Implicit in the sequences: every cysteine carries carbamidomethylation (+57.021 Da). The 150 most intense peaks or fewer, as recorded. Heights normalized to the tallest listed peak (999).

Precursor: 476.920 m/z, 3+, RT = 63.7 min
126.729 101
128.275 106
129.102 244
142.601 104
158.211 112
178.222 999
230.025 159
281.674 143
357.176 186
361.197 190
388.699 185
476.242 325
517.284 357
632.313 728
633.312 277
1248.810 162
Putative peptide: LDILNEVDGVWR - 90%
Mods: none
Molecular formula: C64H101N17O20
Calculated monoisotopic mass: 1427.7409 Da
Intensity explained: 40%
Backbone bonds with an ion: 3 of 11
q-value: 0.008
Observed mass: 1427.738 Da
Order not shown by the fragments: L1-V7, G9-V10, W11-R12
Identified fragments: 632.313 is y(5), 517.284 is y(4), 633.312 is y(5) 13C, 361.197 is y(2), 357.176 is int(LNE)

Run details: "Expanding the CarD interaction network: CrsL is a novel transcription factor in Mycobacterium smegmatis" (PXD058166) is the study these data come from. The sample comes from Mycolicibacterium smegmatis. Conditions of this sample: material: cells; genotype: wild type (untagged); time: stationary phase (24 h); medium: Middlebrook 7H9 with 0.2% glycerol and 0.05% Tween 80; extract: anti-FLAG immunoprecipitation eluate. The proteins underwent trypsin digestion. Instrument used: Orbitrap Fusion Lumos. Fragmentation used: HCD.